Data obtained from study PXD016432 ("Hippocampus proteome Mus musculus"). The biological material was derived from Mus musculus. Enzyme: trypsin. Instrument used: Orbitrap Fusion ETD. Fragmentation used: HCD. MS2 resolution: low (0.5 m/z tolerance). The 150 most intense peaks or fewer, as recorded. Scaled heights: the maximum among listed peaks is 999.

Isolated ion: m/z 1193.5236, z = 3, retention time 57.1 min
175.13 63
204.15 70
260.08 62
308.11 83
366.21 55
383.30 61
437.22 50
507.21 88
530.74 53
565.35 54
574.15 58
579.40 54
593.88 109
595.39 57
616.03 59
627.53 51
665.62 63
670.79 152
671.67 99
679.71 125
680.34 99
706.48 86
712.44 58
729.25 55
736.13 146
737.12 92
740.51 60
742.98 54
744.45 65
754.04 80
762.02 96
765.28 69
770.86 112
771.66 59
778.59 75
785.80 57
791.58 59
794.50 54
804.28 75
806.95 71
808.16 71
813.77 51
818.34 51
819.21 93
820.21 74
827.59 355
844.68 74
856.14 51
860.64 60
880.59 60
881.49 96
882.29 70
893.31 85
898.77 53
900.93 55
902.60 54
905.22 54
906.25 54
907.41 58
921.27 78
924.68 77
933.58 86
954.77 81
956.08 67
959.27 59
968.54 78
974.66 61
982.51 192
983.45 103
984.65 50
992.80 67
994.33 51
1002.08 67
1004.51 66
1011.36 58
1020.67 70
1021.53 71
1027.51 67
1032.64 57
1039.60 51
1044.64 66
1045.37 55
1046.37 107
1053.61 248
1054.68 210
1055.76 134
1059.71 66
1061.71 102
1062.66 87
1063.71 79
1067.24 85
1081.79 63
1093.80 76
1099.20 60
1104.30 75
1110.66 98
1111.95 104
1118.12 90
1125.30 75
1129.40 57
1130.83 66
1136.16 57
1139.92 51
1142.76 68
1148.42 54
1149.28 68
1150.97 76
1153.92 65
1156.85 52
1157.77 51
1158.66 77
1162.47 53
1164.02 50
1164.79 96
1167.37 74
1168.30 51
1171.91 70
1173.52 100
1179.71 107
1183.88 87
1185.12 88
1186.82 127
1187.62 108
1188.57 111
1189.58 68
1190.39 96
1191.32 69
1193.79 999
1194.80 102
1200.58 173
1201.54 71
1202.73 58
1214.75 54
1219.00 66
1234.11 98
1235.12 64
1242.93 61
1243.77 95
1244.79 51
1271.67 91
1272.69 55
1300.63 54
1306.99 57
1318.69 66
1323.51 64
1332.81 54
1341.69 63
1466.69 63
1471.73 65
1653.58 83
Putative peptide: no peptide assigned
Neutral mass: 3577.549 Da